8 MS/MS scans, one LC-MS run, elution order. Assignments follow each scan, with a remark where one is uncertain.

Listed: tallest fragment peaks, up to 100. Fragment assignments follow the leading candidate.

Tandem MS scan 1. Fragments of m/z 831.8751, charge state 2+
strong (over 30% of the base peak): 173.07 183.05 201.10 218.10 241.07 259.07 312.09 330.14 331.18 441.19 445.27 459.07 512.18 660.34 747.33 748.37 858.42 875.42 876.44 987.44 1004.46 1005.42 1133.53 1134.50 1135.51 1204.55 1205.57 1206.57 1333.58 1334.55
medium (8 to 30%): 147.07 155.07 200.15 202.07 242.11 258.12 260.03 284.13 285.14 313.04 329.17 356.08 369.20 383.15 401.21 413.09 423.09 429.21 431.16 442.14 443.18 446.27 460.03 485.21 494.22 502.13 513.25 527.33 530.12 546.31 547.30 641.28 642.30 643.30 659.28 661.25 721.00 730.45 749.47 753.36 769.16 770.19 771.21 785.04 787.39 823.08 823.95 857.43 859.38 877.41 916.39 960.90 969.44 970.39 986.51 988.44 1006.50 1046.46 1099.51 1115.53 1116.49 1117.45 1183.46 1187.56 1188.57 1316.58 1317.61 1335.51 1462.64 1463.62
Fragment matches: {"y1": 147.07, "a2": 173.07, "b2-H2O": 183.05, "y2-H2O": 200.15, "b2": 201.10, "y2": 218.10, "b3-H2O": 312.09, "b3": 330.14, "a4": 431.16, "b4-H2O": 441.19, "y4": 445.27, "y4 M+1": 446.27, "b4": 459.07, "b4 M+1": 460.03, "a5": 502.13, "b5-H2O": 512.18, "b5-H2O M+1": 513.25, "b5": 530.12, "y5": 546.31, "b6-H2O": 641.28, "b6": 659.28, "y6": 660.34, "y6 M+1": 661.25, "y7": 747.33, "y7 M+1": 748.37, "b7-H2O": 770.19, "parent-H2O²⁺": 823.08, "y8-H2O": 857.43, "y8": 875.42, "y8 M+1": 876.44, "b8": 916.39, "y9": 1004.46, "y10-H2O": 1115.53, "y10-NH3": 1116.49, "y10": 1133.53, "y11-NH3": 1187.56, "y11-NH3 M+1": 1188.57, "y11": 1204.55, "y12-NH3": 1316.58, "y12-NH3 M+1": 1317.61, "y12": 1333.58, "y13": 1462.64, "y13 M+1": 1463.62}
Likeliest peptide: Q(deam)AEEAEEQSNTNLAK (0.98)
Chemical formula: C66H107N19O31
Taxon: Homo sapiens
Order not shown by the fragments: Q1-A2, N12-L13

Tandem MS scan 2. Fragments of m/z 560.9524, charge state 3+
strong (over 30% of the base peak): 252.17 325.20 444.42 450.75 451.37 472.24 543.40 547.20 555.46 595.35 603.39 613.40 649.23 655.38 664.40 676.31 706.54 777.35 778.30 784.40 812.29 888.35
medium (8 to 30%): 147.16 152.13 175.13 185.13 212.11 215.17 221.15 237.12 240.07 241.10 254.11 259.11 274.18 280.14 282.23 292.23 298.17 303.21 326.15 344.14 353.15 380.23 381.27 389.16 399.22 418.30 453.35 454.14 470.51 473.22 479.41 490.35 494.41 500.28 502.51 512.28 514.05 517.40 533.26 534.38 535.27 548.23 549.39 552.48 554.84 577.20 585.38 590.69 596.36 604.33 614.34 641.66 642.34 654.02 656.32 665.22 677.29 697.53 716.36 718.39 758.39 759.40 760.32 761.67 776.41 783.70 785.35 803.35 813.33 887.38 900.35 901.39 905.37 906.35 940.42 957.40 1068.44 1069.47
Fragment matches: {"y1": 147.16, "b2-H2O": 252.17, "y2": 303.21, "y6²⁺ or b6²⁺": 389.16, "b3": 399.22, "y3": 418.30, "b4": 512.28, "y4": 547.20, "y4 M+1": 548.23, "y9²⁺ or a5": 585.38, "b5-H2O": 595.35, "b5-H2O M+1": 596.36, "b5": 613.40, "b5 M+1": 614.34, "y5": 676.31, "y5 M+1": 677.29, "y11²⁺": 706.54, "b6": 776.41, "y6": 777.35, "y6 M+1": 778.30, "y7": 905.37, "y7 M+1": 906.35, "y8": 1068.44}
Likeliest peptide: (fo)-IKELTYQTEEDRK (0.85)
Chemical formula: C72H117N19O27
Taxon: Homo sapiens
Order not shown by the fragments: I1-K2

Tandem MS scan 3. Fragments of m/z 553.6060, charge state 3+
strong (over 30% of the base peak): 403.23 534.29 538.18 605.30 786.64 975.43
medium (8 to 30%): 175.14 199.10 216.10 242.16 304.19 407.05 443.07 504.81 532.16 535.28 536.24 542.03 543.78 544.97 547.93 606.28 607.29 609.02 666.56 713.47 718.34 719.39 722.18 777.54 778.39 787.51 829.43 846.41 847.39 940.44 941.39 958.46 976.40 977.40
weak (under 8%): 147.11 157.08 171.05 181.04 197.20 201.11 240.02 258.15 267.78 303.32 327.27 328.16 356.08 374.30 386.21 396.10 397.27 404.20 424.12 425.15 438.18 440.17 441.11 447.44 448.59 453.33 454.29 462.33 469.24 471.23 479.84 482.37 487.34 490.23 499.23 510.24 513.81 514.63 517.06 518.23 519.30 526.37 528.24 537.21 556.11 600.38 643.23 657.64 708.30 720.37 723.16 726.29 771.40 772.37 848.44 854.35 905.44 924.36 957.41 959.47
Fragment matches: none made
Likeliest peptide: none found

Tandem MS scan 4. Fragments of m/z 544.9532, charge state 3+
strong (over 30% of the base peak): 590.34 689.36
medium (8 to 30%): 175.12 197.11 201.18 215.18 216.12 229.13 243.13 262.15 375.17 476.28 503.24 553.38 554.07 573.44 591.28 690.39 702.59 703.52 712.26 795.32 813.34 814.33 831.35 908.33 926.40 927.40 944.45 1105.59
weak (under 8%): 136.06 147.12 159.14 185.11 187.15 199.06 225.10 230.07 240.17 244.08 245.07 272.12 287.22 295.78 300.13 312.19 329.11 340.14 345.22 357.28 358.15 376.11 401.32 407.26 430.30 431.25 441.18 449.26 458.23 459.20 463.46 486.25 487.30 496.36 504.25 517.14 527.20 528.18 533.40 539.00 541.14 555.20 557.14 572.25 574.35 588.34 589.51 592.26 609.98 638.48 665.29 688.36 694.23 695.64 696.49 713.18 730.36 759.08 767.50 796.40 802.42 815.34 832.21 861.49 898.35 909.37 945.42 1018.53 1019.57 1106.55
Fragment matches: {"y1": 175.12, "a2": 215.18, "b2-H2O": 225.10, "b2": 243.13, "y2-NH3": 245.07, "y2": 262.15, "b3-H2O": 340.14, "y3": 375.17, "y3 M+1": 376.11, "y4-NH3": 486.25, "y4": 503.24, "y4 M+1": 504.25, "y5": 590.34, "y5 M+1": 591.28, "y11²⁺": 638.48, "y6": 689.36, "y6 M+1": 690.39, "b6-H2O": 712.26, "b6-H2O M+1": 713.18, "b6": 730.36, "y7": 802.42, "b7-H2O": 813.34, "b7-H2O M+1": 814.33, "b7": 831.35, "b7 M+1": 832.21, "b8-H2O": 926.40, "b8-H2O M+1": 927.40, "b8": 944.45, "b8 M+1": 945.42, "y9": 1018.53, "y9 M+1": 1019.57}
Likeliest peptide: Q(deam)LDEKDTLVSQLSR (0.98)
Chemical formula: C68H117N19O27
Taxon: Homo sapiens
Order not shown by the fragments: Q1-L2, E4-K5

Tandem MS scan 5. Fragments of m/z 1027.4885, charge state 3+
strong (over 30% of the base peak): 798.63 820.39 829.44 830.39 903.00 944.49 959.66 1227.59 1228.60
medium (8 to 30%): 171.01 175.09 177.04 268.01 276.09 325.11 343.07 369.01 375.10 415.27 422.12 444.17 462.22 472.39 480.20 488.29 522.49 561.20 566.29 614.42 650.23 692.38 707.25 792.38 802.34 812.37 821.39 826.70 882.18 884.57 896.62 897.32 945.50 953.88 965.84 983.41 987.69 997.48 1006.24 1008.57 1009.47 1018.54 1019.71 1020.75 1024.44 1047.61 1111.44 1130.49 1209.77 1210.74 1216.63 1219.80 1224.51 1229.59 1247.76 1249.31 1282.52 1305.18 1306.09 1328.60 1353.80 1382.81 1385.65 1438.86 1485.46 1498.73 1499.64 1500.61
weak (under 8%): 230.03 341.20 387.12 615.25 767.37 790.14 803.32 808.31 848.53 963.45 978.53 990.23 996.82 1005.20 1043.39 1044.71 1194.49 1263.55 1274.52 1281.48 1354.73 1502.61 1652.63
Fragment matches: {"y1": 175.09, "a2": 177.04, "y2": 276.09, "b4": 375.10, "y7²⁺": 415.27, "a5": 444.17, "y4": 488.29, "y9²⁺": 522.49, "y11²⁺": 614.42, "y6": 692.38, "y15²⁺": 798.63, "y7-NH3": 812.37, "y7": 829.44, "y7 M+1": 830.39, "b18²⁺": 848.53, "y27³⁺": 903.00, "y8": 944.49, "y8 M+1": 945.50, "y29³⁺": 959.66, "y19-H2O²⁺": 963.45, "y30³⁺": 1008.57, "b22²⁺": 1019.71, "b11": 1024.44, "y9": 1043.39, "y10": 1130.49, "b13": 1194.49, "y11": 1227.59, "y11 M+1": 1228.60, "b14-H2O": 1263.55, "b14": 1281.48, "y26²⁺": 1305.18, "y12": 1328.60, "y27²⁺ or b28²⁺": 1353.80, "y13": 1385.65, "y29²⁺": 1438.86, "b16": 1485.46, "y14": 1498.73, "y14 M+1": 1499.64}
Likeliest peptide: GFP(ox)GPP(ox)GPDGLP(ox)GSM(ox)GPP(ox)GTPSVDHGFLVTR (0.65)

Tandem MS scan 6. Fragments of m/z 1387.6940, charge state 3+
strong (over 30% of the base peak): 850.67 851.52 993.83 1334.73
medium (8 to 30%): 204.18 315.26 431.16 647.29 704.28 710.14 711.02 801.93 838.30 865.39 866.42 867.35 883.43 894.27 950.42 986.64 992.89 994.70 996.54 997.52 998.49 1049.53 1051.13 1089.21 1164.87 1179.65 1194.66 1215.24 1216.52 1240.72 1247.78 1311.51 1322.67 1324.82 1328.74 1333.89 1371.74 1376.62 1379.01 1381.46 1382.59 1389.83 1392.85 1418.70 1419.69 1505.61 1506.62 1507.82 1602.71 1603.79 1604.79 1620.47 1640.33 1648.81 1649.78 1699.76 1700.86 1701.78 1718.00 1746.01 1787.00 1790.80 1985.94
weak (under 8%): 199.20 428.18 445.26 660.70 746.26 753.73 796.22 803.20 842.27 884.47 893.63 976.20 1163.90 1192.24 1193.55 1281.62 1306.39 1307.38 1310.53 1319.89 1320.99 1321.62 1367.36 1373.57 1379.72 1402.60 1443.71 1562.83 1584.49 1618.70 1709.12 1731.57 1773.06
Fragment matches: {"y4": 431.16, "y6": 647.29, "y7": 746.26, "y15²⁺": 801.93, "y16²⁺": 850.67, "b9 or y8-H2O": 865.39, "y8": 883.43, "y8 M+1": 884.47, "y19²⁺": 992.89, "y9": 996.54, "b11": 1049.53, "y33³⁺": 1163.90, "y23²⁺": 1215.24, "y12": 1321.62, "b27²⁺": 1371.74, "b14": 1376.62, "parent-H2O³⁺": 1381.46, "y26²⁺": 1392.85, "y13": 1418.70, "y27²⁺": 1443.71, "b15": 1505.61, "b15 M+1": 1506.62, "y15": 1602.71, "y15 M+1": 1603.79, "b16": 1618.70, "y31²⁺": 1648.81, "y16": 1699.76, "y16 M+1": 1700.86, "y17": 1787.00, "a18": 1790.80}
Likeliest peptide: AENEAGVGHPSEPTEILSIEDPTSPPSPPLDLHVTDAGRK isolated at M+1 (0.80) or AEN(deam)EAGVGHPSEPTEILSIEDPTSPPSPPLDLHVTDAGRK (0.10)
Taxon: Homo sapiens

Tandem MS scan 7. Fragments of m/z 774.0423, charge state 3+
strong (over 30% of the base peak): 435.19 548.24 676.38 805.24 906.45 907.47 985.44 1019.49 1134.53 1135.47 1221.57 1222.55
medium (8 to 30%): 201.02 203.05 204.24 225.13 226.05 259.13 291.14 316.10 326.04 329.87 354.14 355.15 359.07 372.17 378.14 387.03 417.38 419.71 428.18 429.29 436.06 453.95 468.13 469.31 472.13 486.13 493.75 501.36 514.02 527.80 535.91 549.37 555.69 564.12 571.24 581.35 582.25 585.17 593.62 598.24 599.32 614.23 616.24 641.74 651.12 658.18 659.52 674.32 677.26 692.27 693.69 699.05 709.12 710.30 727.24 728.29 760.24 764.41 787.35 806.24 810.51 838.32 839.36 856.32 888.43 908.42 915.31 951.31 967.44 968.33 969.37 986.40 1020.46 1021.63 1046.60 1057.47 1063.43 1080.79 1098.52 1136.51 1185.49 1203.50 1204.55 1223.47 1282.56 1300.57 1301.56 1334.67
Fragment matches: {"y2": 204.24, "b2-H2O": 226.05, "y3": 291.14, "b3-H2O": 354.14, "b3": 372.17, "y4": 378.14, "y5": 435.19, "y5 M+1": 436.06, "b4": 486.13, "y6": 548.24, "y6 M+1": 549.37, "a5": 571.24, "b5": 599.32, "y7": 676.38, "y7 M+1": 677.26, "y8-H2O": 787.35, "y8": 805.24, "y8 M+1": 806.24, "b7-NH3": 839.36, "b7": 856.32, "y9-H2O": 888.43, "y9": 906.45, "y9 M+1": 907.47, "b8-H2O": 967.44, "b8-H2O M+1": 968.33, "b8": 985.44, "b8 M+1": 986.40, "y10": 1019.49, "y10 M+1": 1020.46, "b9": 1098.52, "y11": 1134.53, "b10": 1185.49, "y12": 1221.57, "y12 M+1": 1222.55, "b11-H2O": 1282.56, "b11": 1300.57, "y13": 1334.67}
Likeliest peptide: ENKNLQEEISDLTEQLGSSGK isolated at M+1 (0.70) or ENKNLQ(deam)EEISDLTEQLGSSGK (0.05)

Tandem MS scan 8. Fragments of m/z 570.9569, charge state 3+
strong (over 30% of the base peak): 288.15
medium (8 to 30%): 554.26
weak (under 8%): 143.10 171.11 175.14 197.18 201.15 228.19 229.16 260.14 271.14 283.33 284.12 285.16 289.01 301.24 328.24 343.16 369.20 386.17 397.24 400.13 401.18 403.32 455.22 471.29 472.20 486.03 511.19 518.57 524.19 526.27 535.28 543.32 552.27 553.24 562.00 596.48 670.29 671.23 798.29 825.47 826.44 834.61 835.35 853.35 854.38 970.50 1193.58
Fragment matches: none made
Likeliest peptide: unidentified

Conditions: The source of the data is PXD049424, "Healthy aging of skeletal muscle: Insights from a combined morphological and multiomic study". Sample organism: Homo sapiens. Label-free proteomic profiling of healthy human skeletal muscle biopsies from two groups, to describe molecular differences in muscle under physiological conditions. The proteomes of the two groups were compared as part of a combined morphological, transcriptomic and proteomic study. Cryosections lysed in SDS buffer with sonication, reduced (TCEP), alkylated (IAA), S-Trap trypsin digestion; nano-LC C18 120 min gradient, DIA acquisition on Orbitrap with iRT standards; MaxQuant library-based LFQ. The sample: material: skeletal muscle biopsy; clinical group: healthy (no neuromuscular disorder); extract: whole tissue protein lysate, tryptic digest. Digested with trypsin. Setup: Orbitrap Fusion Lumos, HCD. Fragment masses are of low resolution, good to about 0.5 m/z.